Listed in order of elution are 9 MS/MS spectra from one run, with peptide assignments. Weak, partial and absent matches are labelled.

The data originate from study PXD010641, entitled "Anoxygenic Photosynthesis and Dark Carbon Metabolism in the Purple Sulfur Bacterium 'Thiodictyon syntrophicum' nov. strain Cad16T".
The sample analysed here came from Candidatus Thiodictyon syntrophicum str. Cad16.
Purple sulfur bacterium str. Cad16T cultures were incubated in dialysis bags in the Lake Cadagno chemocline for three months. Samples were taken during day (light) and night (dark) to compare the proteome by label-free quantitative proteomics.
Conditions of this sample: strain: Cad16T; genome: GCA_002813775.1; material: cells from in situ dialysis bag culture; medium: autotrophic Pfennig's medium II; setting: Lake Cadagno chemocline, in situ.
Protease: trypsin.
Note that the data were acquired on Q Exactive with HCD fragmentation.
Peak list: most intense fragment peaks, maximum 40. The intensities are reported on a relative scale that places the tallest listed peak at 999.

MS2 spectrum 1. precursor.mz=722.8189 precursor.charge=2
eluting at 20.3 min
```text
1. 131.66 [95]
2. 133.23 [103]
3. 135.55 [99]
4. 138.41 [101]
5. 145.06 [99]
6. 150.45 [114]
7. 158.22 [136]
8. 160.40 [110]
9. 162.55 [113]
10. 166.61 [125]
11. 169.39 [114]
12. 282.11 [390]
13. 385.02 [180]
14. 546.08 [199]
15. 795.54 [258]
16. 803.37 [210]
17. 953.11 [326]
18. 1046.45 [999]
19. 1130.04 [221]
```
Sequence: DPSVDQGADQGAER
Estimated probability: 60%
Other possibilities: something unlisted (confidence 40%)
Marked peaks: y8 at 803.37, y10 +DQ at 1046.45, b3-H2O at 282.11

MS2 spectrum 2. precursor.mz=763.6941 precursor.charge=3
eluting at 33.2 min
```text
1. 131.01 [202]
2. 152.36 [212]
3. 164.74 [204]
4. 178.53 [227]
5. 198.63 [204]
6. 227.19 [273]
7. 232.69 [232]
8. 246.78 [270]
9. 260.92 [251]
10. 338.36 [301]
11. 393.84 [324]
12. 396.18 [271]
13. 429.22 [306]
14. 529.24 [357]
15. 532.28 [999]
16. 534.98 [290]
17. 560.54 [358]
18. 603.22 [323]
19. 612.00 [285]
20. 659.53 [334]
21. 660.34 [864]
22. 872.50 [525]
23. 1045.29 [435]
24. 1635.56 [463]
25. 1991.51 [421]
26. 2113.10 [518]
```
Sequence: unknown

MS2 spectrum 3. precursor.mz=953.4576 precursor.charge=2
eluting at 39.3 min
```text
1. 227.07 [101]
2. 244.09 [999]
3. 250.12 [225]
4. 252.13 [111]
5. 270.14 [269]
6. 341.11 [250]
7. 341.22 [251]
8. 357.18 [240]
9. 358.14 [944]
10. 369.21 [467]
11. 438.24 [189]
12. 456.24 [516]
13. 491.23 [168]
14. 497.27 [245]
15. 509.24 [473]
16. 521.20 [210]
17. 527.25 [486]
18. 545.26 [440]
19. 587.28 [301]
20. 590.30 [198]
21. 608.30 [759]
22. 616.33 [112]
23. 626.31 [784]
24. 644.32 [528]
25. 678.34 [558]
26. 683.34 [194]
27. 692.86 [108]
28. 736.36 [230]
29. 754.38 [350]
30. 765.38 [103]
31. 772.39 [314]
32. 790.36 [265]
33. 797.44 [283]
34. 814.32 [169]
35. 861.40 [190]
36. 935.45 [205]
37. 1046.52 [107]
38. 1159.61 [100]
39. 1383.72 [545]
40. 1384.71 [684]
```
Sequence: not identified

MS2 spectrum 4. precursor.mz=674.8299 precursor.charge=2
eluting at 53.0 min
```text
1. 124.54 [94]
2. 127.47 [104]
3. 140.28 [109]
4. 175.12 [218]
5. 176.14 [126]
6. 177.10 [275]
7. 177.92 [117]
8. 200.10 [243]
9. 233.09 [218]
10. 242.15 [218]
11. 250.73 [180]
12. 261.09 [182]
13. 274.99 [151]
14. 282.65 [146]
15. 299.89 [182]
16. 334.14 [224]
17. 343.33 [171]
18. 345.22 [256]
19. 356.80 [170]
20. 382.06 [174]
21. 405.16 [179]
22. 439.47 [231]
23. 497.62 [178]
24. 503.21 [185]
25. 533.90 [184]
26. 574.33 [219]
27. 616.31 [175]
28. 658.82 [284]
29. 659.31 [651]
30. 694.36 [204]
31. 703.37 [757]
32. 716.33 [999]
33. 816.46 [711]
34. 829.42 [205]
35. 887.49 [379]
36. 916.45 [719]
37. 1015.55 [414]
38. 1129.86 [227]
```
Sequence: GFEVSIGPASNDR
Estimated probability: 98%
Marked peaks: y1 +R at 175.12, y6 at 659.31, y7 +G at 716.33, y8 +I at 829.42, y9 +S at 916.45, b3 +GFE at 334.14, a2 at 177.10
Probable second peptide in the scan: EMAQAIEAQISR [z=2] - b2 at 261.09, y5 at 574.33, y6 at 703.37, y7 at 816.46, y8 at 887.49, y9 at 1015.55

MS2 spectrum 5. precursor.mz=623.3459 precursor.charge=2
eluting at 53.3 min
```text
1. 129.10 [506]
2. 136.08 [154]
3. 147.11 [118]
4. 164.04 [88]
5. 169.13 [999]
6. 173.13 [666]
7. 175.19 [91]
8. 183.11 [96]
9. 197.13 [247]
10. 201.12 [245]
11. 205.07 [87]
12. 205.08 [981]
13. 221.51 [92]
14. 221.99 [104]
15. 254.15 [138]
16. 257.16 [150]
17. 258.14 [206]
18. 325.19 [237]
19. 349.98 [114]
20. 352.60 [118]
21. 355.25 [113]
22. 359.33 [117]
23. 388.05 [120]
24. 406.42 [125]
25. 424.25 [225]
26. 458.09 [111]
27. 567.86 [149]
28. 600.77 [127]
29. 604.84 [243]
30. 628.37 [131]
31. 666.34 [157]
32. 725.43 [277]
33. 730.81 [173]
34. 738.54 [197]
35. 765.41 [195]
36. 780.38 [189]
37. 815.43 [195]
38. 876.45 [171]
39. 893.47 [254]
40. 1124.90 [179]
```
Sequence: GVPVQVYLDQK
Estimated probability: 95%
Marked peaks: y1 +K at 147.11, y5 at 666.34, y6 +V at 765.41, y7 +Q at 893.47, b3 +GVP at 254.15, y2-H2O at 257.16, y2-NH3 at 258.14, y7-NH3 at 876.45, a2 at 129.10, int(PVQ) at 325.19, int(VPVQ) at 424.25, Y immonium at 136.08

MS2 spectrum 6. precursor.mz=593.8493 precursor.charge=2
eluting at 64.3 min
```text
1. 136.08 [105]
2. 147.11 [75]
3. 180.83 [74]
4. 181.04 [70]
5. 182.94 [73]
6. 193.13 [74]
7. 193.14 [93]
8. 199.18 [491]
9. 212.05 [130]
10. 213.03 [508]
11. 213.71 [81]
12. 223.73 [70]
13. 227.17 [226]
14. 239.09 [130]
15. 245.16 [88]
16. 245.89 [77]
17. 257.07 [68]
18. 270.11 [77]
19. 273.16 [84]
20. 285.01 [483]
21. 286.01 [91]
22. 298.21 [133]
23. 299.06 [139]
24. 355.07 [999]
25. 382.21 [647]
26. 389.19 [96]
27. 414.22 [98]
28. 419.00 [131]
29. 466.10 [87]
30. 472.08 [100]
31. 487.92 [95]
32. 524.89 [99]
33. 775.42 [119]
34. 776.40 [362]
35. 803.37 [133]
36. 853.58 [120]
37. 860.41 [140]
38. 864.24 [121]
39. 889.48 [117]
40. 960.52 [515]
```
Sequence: ILALLQEQMK
Estimated probability: 60%
Other possibilities: something unlisted (confidence 40%)
Marked peaks: y1 +K at 147.11, y6 at 776.40, y7 +L at 889.48, y8 +A at 960.52, b2 +IL at 227.17, b3 +A at 298.21, y3-NH3 at 389.19, a2 at 199.18

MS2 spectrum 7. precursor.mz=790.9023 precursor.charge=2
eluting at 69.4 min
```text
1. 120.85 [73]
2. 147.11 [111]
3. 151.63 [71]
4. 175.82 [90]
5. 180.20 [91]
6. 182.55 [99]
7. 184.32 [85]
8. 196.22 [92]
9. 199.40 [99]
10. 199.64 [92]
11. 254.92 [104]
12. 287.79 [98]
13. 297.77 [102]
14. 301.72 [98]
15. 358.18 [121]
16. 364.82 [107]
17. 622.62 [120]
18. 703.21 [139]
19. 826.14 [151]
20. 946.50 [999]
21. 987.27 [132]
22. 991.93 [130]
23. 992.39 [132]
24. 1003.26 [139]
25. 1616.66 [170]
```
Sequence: VSIDGYPLTPAEYR
Estimated probability: 45%
Other possibilities: something unlisted (confidence 55%)
Marked peaks: b9 at 946.50

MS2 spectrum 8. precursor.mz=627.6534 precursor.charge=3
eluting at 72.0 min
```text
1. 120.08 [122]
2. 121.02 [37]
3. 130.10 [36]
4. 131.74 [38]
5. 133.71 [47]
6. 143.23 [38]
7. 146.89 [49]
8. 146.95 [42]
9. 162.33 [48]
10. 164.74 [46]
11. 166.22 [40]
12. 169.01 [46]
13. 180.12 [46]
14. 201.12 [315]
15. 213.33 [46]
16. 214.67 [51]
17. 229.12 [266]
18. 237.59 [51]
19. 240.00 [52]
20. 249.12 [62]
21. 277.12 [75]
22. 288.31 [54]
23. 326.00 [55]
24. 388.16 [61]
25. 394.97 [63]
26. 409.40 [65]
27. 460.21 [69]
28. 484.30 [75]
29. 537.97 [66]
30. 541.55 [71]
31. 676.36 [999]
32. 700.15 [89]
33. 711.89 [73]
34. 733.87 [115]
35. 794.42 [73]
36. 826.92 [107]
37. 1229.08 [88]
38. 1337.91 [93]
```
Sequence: VESVDPLSGDYFGALRR
Estimated probability: 60%
Other possibilities: something unlisted (confidence 40%)
Marked peaks: y12++ at 676.36, y13++ +D at 733.87, y15++ +SV at 826.92, b2 +VE at 229.12, a2 at 201.12, F immonium at 120.08

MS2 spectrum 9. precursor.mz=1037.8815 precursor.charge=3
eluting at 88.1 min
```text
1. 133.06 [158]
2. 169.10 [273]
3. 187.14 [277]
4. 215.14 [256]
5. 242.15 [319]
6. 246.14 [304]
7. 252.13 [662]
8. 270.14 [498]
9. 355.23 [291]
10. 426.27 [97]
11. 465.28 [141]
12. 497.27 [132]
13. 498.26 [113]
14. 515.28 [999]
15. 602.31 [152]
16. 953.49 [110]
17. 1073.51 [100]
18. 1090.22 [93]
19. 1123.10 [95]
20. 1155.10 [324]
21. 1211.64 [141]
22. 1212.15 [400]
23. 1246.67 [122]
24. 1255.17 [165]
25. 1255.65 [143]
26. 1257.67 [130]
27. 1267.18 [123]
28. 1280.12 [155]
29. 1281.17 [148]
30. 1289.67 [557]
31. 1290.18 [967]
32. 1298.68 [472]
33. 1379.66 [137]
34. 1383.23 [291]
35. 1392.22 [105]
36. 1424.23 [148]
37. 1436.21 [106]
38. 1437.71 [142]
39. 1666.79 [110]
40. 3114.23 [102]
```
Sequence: unknown